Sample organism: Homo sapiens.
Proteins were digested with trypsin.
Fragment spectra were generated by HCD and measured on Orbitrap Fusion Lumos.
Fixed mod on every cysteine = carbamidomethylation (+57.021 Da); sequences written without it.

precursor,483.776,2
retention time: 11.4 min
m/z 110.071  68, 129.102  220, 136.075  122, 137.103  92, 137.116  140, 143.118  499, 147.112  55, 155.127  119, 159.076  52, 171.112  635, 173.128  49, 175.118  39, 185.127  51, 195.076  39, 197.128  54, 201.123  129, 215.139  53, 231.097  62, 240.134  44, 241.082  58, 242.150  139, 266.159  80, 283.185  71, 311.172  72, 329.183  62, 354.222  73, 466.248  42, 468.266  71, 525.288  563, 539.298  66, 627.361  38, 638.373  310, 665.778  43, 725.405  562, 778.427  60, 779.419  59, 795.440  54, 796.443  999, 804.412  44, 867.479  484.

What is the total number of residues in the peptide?
It has 10 residues.

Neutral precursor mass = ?
A neutral mass of 965.537 Da follows from (m/z − 1.00728) × 2.

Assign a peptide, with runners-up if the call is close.
1. VAASIGNAQK[+8.0142] | 99%

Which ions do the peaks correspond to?
137.116 → y1-H2O
143.118 → a2
155.127 → y1
159.076 → int(AS)
171.112 → b2
173.128 → int(SI-CO)
201.123 → int(SI)
242.150 → b3
266.159 → y2-NH3
283.185 → y2
311.172 → b4-H2O
329.183 → b4
354.222 → y3
468.266 → y4
525.288 → y5
638.373 → y6
725.405 → y7
778.427 → y8-H2O
779.419 → y8-NH3
796.443 → y8
867.479 → y9

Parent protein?
PDZ and LIM domain protein 1 (PDLIM1, O00151), residues 247 to 256.